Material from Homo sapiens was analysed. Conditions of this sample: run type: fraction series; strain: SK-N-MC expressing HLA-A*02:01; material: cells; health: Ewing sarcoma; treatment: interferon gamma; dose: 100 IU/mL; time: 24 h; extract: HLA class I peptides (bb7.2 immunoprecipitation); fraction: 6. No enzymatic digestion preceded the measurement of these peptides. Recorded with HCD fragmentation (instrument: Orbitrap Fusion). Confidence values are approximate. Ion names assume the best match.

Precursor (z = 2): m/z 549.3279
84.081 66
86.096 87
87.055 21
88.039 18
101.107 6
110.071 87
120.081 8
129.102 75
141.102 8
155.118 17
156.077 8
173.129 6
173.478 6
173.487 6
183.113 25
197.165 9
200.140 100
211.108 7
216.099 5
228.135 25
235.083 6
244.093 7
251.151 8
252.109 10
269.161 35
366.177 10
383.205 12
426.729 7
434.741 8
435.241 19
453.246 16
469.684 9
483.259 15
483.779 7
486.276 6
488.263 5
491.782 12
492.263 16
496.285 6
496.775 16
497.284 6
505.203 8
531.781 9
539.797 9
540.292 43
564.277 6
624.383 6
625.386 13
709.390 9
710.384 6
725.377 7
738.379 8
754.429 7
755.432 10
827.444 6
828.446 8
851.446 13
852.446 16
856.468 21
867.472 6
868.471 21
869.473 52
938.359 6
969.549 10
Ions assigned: {"immonium K-NH3": 84.081, "immonium L/I": 86.096, "a1": 101.107, "immonium H": 110.071, "immonium F": 120.081, "y2-H2O": 251.151, "y2": 269.161, "y4": 453.246, "b8 2+": 483.779, "y5-NH3": 564.277, "y7": 856.468, "y8": 969.549}
Shortlist: {"KLFKQPSHL": 0.99}
Mods: none
Chemical formula: C52H84N14O12
Monoisotopic mass: 1096.6393 Da
Intensity explained: 32%
Backbone bonds with an ion: 5 of 8
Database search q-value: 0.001
Residues the ladder does not order: F3-Q5, P6-S7
Probably mixed in: NLNEKINHL, 2+, precursor 547.80. Ions: b2 228.135, y3 383.205, y4 496.285, y5 624.383, y7 867.472